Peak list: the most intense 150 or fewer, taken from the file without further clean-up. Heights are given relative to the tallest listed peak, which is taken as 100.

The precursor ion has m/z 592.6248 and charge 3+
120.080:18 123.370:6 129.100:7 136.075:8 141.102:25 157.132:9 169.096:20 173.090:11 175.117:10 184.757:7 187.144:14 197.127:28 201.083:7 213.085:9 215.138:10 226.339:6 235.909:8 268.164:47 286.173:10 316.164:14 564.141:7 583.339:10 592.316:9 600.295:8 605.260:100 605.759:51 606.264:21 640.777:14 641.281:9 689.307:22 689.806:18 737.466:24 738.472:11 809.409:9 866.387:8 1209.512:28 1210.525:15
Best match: LTALPAPDMEHFMFR
Confidence: almost certain, 99%
Calculated mass: 1774.8535 Da | Precursor error: -0.5 ppm | Explained intensity: 78% | Measured neutral mass: 1774.853 Da | Order not fixed by the main ion series: L1-T2, P7-M9, E10-H11, F12-F14
Ions assigned: 175.117 y_1+, 600.295 y_4+, 866.387 y_6+, 1209.512 y_9+, 605.260 y_9++, 640.777 y_10++, 689.307 y_11++, 215.138 b_2+, 286.173 b_3+, 197.127 b_2-H2O+, 268.164 b_3-H2O+, 187.144 a_2+, 141.102 PA-CO internal, 169.096 PA internal, 173.090 TA internal, 213.085 PD internal, 120.080 F immonium, 605.759 y_9++ M+1, 606.264 y_9++ M+2, 641.281 y_10++ M+1, 689.806 y_11++ M+1, 1210.525 y_9+ M+1

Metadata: The protease here was trypsin. MS instrument: Orbitrap Exploris 480 | fragmentation: HCD.